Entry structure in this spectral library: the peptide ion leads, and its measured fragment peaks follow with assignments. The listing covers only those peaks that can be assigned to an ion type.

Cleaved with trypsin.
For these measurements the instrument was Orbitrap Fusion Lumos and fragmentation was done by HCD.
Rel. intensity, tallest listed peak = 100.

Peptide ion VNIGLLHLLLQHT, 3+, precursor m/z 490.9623
1144.674 [19%] "y10"
974.570 [15%] "y8"
861.489 [47%] "y7"
724.431 [50%] "y6"
706.421 [22%] "y6-H2O"
629.385 [17%] "y11^2"
611.348 [38%] "y5"
593.337 [15%] "y5-H2O"
573.345 [24%] "y10^2 iso1"
572.843 [20%] "y10^2"
563.837 [19%] "y10-H2O^2"
498.265 [23%] "y4"
477.316 [24%] "internal-LLHL"
431.248 [42%] "y7^2"
422.243 [21%] "y7-H2O^2"
421.253 [30%] "internal-GLLH"
368.154 [22%] "y3-NH3"
367.170 [20%] "y3-H2O"
364.232 [39%] "internal-LLH"
285.154 [28%] "internal-NIG"
284.195 [23%] "internal-IGL"
257.123 [95%] "y2"
251.149 [42%] "internal-LH"
239.112 [56%] "y2-H2O"
228.133 [25%] "internal-NI"
214.117 [100%] "b2"
200.138 [52%] "internal-NI-CO"
197.091 [35%] "b2-NH3"
Reliability: confident, 99%

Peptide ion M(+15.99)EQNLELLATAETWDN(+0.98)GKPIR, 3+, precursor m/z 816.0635
1573.797 [15%] "y14 iso1"
1572.791 [14%] "y14"
1459.707 [59%] "y13"
1388.670 [54%] "y12"
1287.624 [50%] "y11"
1216.585 [39%] "y10"
1198.573 [15%] "y10-H2O"
1087.545 [60%] "y9"
986.497 [41%] "y8"
907.962 [16%] "y16^2"
874.391 [32%] "b7"
857.365 [15%] "b7-NH3"
800.420 [68%] "y7"
786.899 [16%] "y14^2"
761.307 [20%] "b6"
730.356 [30%] "y13^2"
694.841 [15%] "y12^2"
685.394 [100%] "y6"
644.315 [19%] "y11^2"
632.267 [26%] "b5"
570.368 [94%] "y5"
519.186 [23%] "b4"
405.141 [28%] "b3"
385.253 [59%] "y3"
343.201 [16%] "y6^2"
288.201 [25%] "y2"
277.083 [27%] "b2"
249.089 [23%] "a2"
243.132 [16%] "internal-LE"
175.118 [20%] "y1"
Reliability: confident, 99%